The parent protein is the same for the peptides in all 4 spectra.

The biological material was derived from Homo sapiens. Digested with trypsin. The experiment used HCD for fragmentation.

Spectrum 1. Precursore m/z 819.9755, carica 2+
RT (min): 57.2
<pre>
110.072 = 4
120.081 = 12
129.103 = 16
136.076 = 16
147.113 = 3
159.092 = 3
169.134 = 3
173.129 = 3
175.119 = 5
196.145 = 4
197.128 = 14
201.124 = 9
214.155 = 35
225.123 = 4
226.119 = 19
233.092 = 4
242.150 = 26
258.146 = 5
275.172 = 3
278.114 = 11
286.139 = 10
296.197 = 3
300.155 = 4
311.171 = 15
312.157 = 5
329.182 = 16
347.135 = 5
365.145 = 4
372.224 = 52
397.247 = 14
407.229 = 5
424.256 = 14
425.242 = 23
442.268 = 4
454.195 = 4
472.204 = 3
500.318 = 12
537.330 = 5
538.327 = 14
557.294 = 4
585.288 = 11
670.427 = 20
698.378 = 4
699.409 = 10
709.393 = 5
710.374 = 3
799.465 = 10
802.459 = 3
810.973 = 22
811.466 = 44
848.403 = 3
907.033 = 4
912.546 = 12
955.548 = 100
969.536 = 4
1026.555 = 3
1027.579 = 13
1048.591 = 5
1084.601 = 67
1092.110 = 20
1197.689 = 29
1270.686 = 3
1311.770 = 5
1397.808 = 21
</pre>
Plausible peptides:
* QLSLLGDLEGLKPQK, probability 99%
Peak annotations: 147.11 y1, 275.17 y2, 372.22 y3, 500.32 y4, 670.43 y6, 799.47 y7, 912.55 y8, 1027.58 y9, 1084.60 y10, 1197.69 y11, 1397.81 y13, 699.41 y13²⁺, 242.15 b2, 329.18 b3, 442.27 b4, 969.54 b9, 1026.56 b10, 129.10 y1-H2O, 258.15 y2-NH3, 225.12 b2-NH3, 311.17 b3-H2O, 312.16 b3-NH3, 424.26 b4-H2O, 425.24 b4-NH3, 537.33 b5-H2O, 538.33 b5-NH3, 709.39 b7-H2O, 710.37 b7-NH3, 214.16 a2, 810.97 parent-H2O²⁺, 811.47 parent-NH3²⁺, 173.13 internal-LS-CO, 201.12 internal-LS, 226.12 internal-PQ, 286.14 internal-LGD, 300.16 internal-LEG

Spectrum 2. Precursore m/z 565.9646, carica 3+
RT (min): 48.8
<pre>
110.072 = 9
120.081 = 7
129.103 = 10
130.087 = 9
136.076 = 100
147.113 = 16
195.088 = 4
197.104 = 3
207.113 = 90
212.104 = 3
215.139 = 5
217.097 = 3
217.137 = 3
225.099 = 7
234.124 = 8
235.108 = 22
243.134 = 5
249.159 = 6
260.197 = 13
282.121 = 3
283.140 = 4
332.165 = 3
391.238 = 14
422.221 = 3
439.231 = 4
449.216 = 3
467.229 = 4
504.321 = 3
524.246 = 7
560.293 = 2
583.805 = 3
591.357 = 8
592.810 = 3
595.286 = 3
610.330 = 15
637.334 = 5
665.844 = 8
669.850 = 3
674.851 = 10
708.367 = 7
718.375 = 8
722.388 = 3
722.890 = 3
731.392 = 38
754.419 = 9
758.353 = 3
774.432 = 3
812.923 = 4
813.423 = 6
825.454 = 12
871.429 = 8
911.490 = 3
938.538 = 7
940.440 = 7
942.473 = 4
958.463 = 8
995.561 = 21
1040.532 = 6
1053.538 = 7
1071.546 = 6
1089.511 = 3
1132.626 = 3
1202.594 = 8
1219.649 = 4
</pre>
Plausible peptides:
* AYLESHGLAYSIMIK, probability 99%
Peak annotations: 147.11 y1, 260.20 y2, 391.24 y3, 504.32 y4, 591.36 y5, 754.42 y6, 825.45 y7, 938.54 y8, 995.56 y9, 1132.63 y10, 1219.65 y11, 610.33 y11²⁺, 674.85 y12²⁺, 731.39 y13²⁺, 812.92 y14²⁺, 235.11 b2, 758.35 b7, 871.43 b8, 942.47 b9, 129.10 y1-H2O, 130.09 y1-NH3, 665.84 y12-H2O²⁺, 722.39 y13-H2O²⁺, 217.10 b2-H2O, 207.11 a2, 560.29 parent-NH3³⁺, 195.09 internal-HG, 197.10 internal-SH-CO, 215.14 internal-LE-CO, 225.10 internal-SH, 243.13 internal-LE, 282.12 internal-SHG, 332.17 internal-SIM, 110.07 imm H, 136.08 imm Y, 722.89 y13-H2O²⁺ isotope, 813.42 y14²⁺ isotope

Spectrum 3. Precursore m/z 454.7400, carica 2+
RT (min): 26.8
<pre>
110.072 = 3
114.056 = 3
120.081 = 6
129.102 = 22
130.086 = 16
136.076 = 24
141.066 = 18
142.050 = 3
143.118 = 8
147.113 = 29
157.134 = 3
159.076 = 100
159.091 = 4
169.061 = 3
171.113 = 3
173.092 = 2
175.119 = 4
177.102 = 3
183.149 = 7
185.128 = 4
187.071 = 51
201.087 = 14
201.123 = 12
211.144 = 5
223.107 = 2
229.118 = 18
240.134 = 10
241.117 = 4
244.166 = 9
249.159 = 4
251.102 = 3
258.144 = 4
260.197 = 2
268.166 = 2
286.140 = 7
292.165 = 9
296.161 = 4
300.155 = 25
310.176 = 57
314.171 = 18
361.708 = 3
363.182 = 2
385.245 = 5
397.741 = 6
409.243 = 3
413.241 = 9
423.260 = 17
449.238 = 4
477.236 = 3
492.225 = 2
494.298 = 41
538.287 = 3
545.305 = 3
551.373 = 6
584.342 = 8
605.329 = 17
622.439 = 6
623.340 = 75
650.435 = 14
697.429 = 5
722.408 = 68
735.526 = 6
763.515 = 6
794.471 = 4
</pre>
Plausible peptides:
* DAVEALYK, probability 99%
Peak annotations: 147.11 y1, 310.18 y2, 423.26 y3, 494.30 y4, 623.34 y5, 722.41 y6, 361.71 y6²⁺, 187.07 b2, 286.14 b3, 129.10 y1-H2O, 130.09 y1-NH3, 292.17 y2-H2O, 605.33 y5-H2O, 169.06 b2-H2O, 159.08 a2, 258.14 a3, 143.12 internal-AV-CO, 157.13 internal-AL-CO, 171.11 internal-AV, 173.09 internal-EA-CO, 185.13 internal-AL, 201.09 internal-EA, 201.12 internal-VE-CO, 229.12 internal-VE, 296.16 internal-EAL-H2O, 300.16 internal-AVE, 314.17 internal-EAL, 413.24 internal-VEAL, 477.24 internal-EALY, 136.08 imm Y

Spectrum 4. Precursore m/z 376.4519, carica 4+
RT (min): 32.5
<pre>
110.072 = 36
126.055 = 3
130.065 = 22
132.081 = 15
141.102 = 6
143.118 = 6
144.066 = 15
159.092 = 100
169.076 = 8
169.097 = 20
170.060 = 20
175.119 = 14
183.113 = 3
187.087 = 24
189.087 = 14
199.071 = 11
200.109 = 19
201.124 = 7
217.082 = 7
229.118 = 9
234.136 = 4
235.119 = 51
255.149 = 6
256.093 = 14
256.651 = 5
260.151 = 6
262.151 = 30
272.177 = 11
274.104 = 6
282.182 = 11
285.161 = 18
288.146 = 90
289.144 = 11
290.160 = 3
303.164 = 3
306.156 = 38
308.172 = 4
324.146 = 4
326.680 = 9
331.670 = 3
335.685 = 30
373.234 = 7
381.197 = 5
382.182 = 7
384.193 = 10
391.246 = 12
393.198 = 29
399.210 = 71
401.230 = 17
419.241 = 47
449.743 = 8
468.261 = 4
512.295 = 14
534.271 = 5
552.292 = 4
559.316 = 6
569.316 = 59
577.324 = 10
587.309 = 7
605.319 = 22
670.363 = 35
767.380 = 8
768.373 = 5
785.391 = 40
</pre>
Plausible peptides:
* HPAIWIDTGIHSR, probability 99%
Peak annotations: 175.12 y1, 262.15 y2, 399.21 y3, 200.11 y3²⁺, 512.30 y4, 256.65 y4²⁺, 569.32 y5, 285.16 y5²⁺, 670.36 y6, 335.69 y6²⁺, 785.39 y7, 393.20 y7²⁺, 449.74 y8²⁺, 235.12 b2, 306.16 b3, 419.24 b4, 605.32 b5, 303.16 b5²⁺, 381.20 y3-H2O, 382.18 y3-NH3, 552.29 y5-NH3, 326.68 y6-H2O²⁺, 767.38 y7-H2O, 384.19 y7-H2O²⁺, 534.27 y9-NH3²⁺, 288.15 b3-H2O, 401.23 b4-H2O, 587.31 b5-H2O, 391.25 a4, 577.32 a5, 141.10 internal-PA-CO, 169.10 internal-PA, 189.09 internal-DT-CO, 199.07 internal-DT-H2O, 201.12 internal-ID-CO, 217.08 internal-DT, 229.12 internal-ID, 256.09 internal-DTG-H2O, 274.10 internal-DTG, 282.18 internal-PAI, 308.17 internal-GIH, 468.26 internal-PAIW, 110.07 imm H, 159.09 imm W

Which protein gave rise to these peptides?
Carboxypeptidase A5 (CPA5, Q8WXQ8).

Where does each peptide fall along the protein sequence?
QLSLLGDLEGLKPQK (52-66), AYLESHGLAYSIMIK (94-108), HPAIWIDTGIHSR (186-198), DAVEALYK (352-359).

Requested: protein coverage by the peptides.
The coverage comes to 51 of 436 residues, or 12%.